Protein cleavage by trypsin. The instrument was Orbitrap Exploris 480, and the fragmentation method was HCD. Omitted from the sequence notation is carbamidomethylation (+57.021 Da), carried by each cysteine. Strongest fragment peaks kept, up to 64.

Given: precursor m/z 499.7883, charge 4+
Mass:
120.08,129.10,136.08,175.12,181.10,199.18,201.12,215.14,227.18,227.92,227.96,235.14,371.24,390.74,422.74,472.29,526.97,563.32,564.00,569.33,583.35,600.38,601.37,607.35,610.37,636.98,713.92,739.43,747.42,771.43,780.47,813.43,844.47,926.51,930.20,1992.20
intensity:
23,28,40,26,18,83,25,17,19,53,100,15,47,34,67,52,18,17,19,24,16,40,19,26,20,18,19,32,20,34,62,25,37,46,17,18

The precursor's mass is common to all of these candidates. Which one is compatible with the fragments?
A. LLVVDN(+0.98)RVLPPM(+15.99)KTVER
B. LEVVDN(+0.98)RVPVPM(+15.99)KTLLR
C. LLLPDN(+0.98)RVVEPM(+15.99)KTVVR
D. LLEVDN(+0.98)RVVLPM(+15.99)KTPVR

D, sequence LLEVDN(+0.98)RVVLPM(+15.99)KTPVR. Number of matched b and y ions: 2 for A, 2 for B, 2 for C and 10 for D.

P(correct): 90%
What each peak is: y1 175.12, y3 371.24, y4 472.29, y5 600.38, y6 747.42, y7 844.47, y7^2+ 422.74, y12^2+ 713.92, y13^2+ 771.43, b2 227.18, y5-17 583.35, y7-64 780.47, y7-64^2+ 390.74, y13-64^2+ 739.43, a2 199.18